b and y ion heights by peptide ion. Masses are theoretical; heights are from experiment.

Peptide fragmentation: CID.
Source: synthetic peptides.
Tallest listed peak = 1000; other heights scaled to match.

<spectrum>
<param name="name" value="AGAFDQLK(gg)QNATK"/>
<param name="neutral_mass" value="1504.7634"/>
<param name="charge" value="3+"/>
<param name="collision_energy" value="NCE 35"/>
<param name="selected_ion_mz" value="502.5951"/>
<x>147.113 200.103 248.160 319.198 347.171 402.222 433.241 458.764 462.198 473.243 522.793 537.272 561.299 580.307 590.257 594.294 629.812 653.841 680.336 689.360 703.341 717.870 803.437 916.521</x>
<height>10 60 30 70 40 270 60 110 60 110 70 10 220 260 40 10 50 520 40 1000 80 480 30 10</height>
<annotation>"y1" "b3" "y2" "y3" "b4" "y6^2+" "y4" "y7^2+" "b5" "b8^2+" "y8^2+" "b9^2+" "y5" "y9^2+" "b6" "b10^2+" "b11^2+" "y10^2+" "b12^2+" "y11^2+" "b7" "y12^2+" "y6" "y7"</annotation>
</spectrum>

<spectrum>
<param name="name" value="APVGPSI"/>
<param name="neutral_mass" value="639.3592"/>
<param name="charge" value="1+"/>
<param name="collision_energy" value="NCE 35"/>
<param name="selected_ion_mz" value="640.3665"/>
<x>219.134 268.166 316.187 325.187 373.208 422.240 472.277 509.272 569.329</x>
<height>90 140 910 260 1000 100 300 340 640</height>
<annotation>"y2" "b3" "y3" "b4" "y4" "b5" "y5" "b6" "y6"</annotation>
</spectrum>

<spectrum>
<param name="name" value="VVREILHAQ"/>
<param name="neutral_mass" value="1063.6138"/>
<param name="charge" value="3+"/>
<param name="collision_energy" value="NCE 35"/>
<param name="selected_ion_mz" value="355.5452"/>
<x>147.076 199.144 218.114 234.632 242.648 291.174 299.190 424.261 433.746 459.780 468.257 483.280 484.288 581.341 597.372 710.383</x>
<height>70 90 40 20 30 20 80 200 830 270 300 1000 470 20 20 10</height>
<annotation>"y1" "b2" "y2" "y4^2+" "b4^2+" "y5^2+" "b5^2+" "b7^2+" "y7^2+" "b8^2+" "y4" "y8^2+" "b4" "y5" "b5" "y6"</annotation>
</spectrum>

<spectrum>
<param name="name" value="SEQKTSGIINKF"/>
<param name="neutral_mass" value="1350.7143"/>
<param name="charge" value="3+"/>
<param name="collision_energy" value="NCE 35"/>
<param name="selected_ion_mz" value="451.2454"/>
<x>166.086 217.082 261.158 294.181 317.700 331.161 345.140 346.211 359.672 389.727 408.224 416.214 473.235 504.298 521.308 568.327 574.283 593.825 632.848 634.392 661.315 691.414 718.337 831.421</x>
<height>30 160 120 20 50 30 20 20 30 20 220 150 50 140 510 1000 40 40 30 30 30 40 120 100</height>
<annotation>"y1" "b2" "y4^2+" "y2" "y5^2+" "b6^2+" "b3" "y6^2+" "b7^2+" "y7^2+" "y3" "b8^2+" "b4" "y9^2+" "y4" "y10^2+" "b5" "b11^2+" "y11^2+" "y5" "b6" "y6" "b7" "b8"</annotation>
</spectrum>

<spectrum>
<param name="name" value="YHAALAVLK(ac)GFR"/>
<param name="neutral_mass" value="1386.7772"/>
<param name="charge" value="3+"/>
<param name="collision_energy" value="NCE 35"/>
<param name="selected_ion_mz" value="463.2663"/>
<x>175.119 275.161 301.130 314.166 322.187 331.703 363.700 372.167 379.209 381.237 416.756 420.242 443.204 505.295 508.816 533.806 544.335 549.314 556.288 607.340 612.864 627.325 662.398 726.393 761.467 839.477</x>
<height>30 80 10 20 120 280 160 10 740 150 40 180 30 1000 20 170 20 280 30 110 20 200 210 210 20 40</height>
<annotation>"y1" "y4^2+" "b2" "b6^2+" "y2" "y5^2+" "b7^2+" "b3" "y3" "y6^2+" "y7^2+" "b8^2+" "b4" "b9^2+" "y9^2+" "b10^2+" "y10^2+" "y4" "b5" "b11^2+" "y11^2+" "b6" "y5" "b7" "y6" "b8"</annotation>
</spectrum>

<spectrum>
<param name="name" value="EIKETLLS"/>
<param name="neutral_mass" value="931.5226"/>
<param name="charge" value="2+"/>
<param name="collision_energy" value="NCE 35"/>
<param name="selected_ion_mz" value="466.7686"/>
<x>219.134 243.134 301.163 414.247 690.403 714.403 827.487</x>
<height>500 83 167 1000 250 417 333</height>
<annotation>"y2" "b2" "b5^2+" "b7^2+" "y6" "b6" "b7"</annotation>
</spectrum>

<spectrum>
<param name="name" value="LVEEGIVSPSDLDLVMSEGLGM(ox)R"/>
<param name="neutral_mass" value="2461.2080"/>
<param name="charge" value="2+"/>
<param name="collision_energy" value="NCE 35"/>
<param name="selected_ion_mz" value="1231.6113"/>
<x>379.176 471.245 492.260 528.266 549.281 641.350 668.834 678.324 740.419 765.356 769.863 818.389 827.451 861.906 896.396 911.440 924.504 967.982 995.465 996.492 1011.536 1061.014 1108.549 1125.535 1126.563 1175.069 1223.576 1239.647 1336.660 1354.674 1451.687 1467.758 1538.719 1566.826 1635.772 1697.867 1722.804 1784.899 1821.872 1913.941 1934.956 1991.978</x>
<height>33 22 22 88 99 154 11 66 297 253 33 22 187 44 747 66 22 77 275 110 44 132 176 165 88 33 55 22 165 77 66 110 44 154 956 55 1000 33 264 44 11 44</height>
<annotation>"y3" "b4" "y4" "b5" "y5" "b6" "y12^2+" "y6" "b7" "y7" "y14^2+" "y15^2+" "b8" "y16^2+" "y8" "y17^2+" "b9" "y18^2+" "y9" "y19^2+" "b10" "y20^2+" "y10" "y21^2+" "b11" "y22^2+" "y11" "b12" "y12" "b13" "y13" "b14" "y14" "b15" "y15" "b16" "y16" "b17" "y17" "b18" "y18" "y19"</annotation>
</spectrum>

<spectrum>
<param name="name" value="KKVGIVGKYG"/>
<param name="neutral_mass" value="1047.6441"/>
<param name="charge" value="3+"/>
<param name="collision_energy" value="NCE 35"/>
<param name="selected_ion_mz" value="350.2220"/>
<x>129.102 212.613 239.103 262.147 263.689 313.223 341.734 367.198 396.734 405.782 413.287 424.219 460.782 523.287 526.371</x>
<height>48 24 60 675 108 205 24 24 36 48 24 1000 241 410 84</height>
<annotation>"b2^2+" "y4^2+" "y2" "y5^2+" "b5^2+" "b6^2+" "b7^2+" "y3" "y8^2+" "b8^2+" "b4" "y4" "y9^2+" "y5" "b5"</annotation>
</spectrum>

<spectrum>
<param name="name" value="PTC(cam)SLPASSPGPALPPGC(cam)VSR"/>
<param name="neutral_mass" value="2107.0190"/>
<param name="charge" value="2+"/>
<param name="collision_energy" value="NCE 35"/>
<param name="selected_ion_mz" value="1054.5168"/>
<x>446.170 559.254 578.271 675.324 727.344 772.377 775.393 814.376 885.461 901.408 955.467 1110.572 1207.625 1223.573 1294.657 1336.657 1381.689 1433.709 1549.779</x>
<height>20 70 10 40 20 1000 30 40 60 90 30 20 380 30 120 460 60 20 450</height>
<annotation>"b4" "b5" "y5" "y6" "b7" "y7" "y16^2+" "b8" "y8" "b9" "y19^2+" "y11" "y12" "b13" "y13" "b14" "y14" "b15" "y16"</annotation>
</spectrum>

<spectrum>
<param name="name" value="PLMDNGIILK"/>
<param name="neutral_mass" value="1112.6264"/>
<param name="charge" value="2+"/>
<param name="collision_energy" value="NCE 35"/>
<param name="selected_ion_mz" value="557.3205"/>
<x>211.144 260.197 342.185 373.281 452.252 457.212 486.365 508.794 543.386 657.429 741.360 772.456 854.444 903.497 967.528 1016.581</x>
<height>230 80 50 90 20 220 20 30 70 230 50 270 70 1000 60 120</height>
<annotation>"b2" "y2" "b3" "y3" "y8^2+" "b4" "y4" "y9^2+" "y5" "y6" "b7" "y7" "b8" "y8" "b9" "y9"</annotation>
</spectrum>

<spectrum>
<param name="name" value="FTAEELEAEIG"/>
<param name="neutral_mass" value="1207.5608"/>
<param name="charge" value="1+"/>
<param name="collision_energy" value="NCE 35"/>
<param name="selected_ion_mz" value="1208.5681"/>
<x>631.330 691.330 820.372 889.415 891.409 1020.452 1133.536</x>
<height>10 20 80 20 110 480 1000</height>
<annotation>"y6" "b6" "b7" "y8" "b8" "b9" "b10"</annotation>
</spectrum>

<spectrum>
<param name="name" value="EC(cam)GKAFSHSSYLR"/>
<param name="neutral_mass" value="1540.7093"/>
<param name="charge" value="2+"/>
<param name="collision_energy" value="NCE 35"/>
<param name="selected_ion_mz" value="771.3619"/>
<x>534.267 538.298 546.234 598.315 625.330 626.825 627.764 693.302 706.841 762.389 849.421 917.393 996.490 1067.527 1252.643</x>
<height>10 20 10 20 60 40 20 20 80 1000 110 10 120 120 10</height>
<annotation>"y9^2+" "y4" "b5" "y10^2+" "y5" "y11^2+" "b11^2+" "b6" "y12^2+" "y6" "y7" "b8" "y8" "y9" "y11"</annotation>
</spectrum>